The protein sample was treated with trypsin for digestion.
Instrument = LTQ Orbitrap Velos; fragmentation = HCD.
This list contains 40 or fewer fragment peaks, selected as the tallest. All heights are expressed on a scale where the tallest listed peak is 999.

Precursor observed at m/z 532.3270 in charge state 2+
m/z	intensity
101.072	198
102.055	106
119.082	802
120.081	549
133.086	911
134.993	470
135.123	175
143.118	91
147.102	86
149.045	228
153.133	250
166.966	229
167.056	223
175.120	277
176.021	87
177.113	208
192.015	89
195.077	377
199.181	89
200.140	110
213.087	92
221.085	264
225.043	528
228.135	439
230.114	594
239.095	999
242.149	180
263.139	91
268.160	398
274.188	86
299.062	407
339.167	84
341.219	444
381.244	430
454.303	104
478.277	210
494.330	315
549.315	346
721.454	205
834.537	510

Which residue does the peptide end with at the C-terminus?
That is lysine (K).

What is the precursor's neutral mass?
The neutral mass is 1062.639 Da, from (m/z − 1.00728) × 2.

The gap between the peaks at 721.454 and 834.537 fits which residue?
The distance between the peaks is 113.083, which fits the residue mass of leucine or isoleucine (L/I), 113.084.

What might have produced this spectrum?
TQLNLLLDK[+6.0201] (very strong, 99%)

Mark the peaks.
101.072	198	imm(Q)
102.055	106	?
119.082	802	?
120.081	549	?
133.086	911	?
134.993	470	?
135.123	175	y1-H2O
143.118	91	?
147.102	86	?
149.045	228	?
153.133	250	y1
166.966	229	?
167.056	223	?
175.120	277	?
176.021	87	?
177.113	208	?
192.015	89	?
195.077	377	?
199.181	89	?
200.140	110	?
213.087	92	b2-NH3
221.085	264	?
225.043	528	?
228.135	439	?
230.114	594	b2
239.095	999	?
242.149	180	?
263.139	91	?
268.160	398	y2
274.188	86	?
299.062	407	?
339.167	84	?
341.219	444	int(LNL)
381.244	430	y3
454.303	104	int(LNLL)
478.277	210	?
494.330	315	y4
549.315	346	?
721.454	205	y6
834.537	510	y7

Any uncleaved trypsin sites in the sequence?
No.

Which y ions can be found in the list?
y1, y2, y3, y4, y6 and y7.

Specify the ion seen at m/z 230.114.
The m/z 230.114 peak is b2, meaning the first 2 residues (TQ), charge 1+.